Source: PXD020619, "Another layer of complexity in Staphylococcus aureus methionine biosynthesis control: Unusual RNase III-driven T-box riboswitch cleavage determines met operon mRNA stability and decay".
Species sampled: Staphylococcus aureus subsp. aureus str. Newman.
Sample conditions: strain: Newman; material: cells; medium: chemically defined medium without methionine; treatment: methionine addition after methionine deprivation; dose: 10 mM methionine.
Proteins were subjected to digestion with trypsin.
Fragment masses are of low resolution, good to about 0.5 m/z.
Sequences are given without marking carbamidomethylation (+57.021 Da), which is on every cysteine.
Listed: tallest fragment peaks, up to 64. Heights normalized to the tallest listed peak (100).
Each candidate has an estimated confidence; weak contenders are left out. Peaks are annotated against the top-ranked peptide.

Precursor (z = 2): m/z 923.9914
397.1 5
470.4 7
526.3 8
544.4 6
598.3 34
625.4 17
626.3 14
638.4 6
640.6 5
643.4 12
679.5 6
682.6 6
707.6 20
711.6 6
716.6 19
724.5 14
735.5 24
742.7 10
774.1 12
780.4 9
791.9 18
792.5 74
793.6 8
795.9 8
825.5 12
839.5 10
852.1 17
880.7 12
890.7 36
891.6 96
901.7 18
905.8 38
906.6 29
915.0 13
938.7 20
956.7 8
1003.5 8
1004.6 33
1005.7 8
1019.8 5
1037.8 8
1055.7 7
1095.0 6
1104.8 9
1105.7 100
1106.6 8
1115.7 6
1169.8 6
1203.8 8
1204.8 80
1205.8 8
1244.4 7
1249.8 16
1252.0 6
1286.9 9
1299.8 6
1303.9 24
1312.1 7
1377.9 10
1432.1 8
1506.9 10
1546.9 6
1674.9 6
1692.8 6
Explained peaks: 470.4 (y4), 598.3 (y6 +GA), 735.5 (y7 +H), 792.5 (y8 +G), 891.6 (y9 +V), 1004.6 (y10 +I), 1105.7 (y11 +T), 1204.8 (y12 +V), 1303.9 (y13 +V), 716.6 (y14++ +Q), 1546.9 (y15 +D), 774.1 (y15++), 852.1 (y17++ +GV), 544.4 (b6), 643.4 (b7 +V), 956.7 (b10 +VTI), 1055.7 (b11 +V), 1249.8 (b13 +GH), 1377.9 (b15 +GA), 1506.9 (b16 +E), 1692.8 (b18 +SV), 1286.9 (y13-NH3), 707.6 (y14-H2O++), 526.3 (b6-H2O), 724.5 (b8-H2O), 825.5 (b9-H2O), 938.7 (b10-H2O), 1674.9 (b18-H2O), 625.4 (b7-H2O or b13++), 915.0 (parent-H2O++), 793.6 (y8 M+1), 1005.7 (y10 M+1), 1106.6 (y11 M+1), 1205.8 (y12 M+1)
Peptide call: GSGVDQVVTIVGHGAESVK(+8.01)
Match probability: 0.99
Not ruled out: -
Modifications: a heavy SILAC label on K19 | Molecular formula: C72[13C]6H131N21[15N]2O28 | Monoisotopic mass: 1845.9676 Da | Mass error: +0.4 ppm | Intensity explained: 69% | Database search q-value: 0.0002 | Order not fixed by the main ion series: G1-S2, G3-V4, G14-A15, S17-V18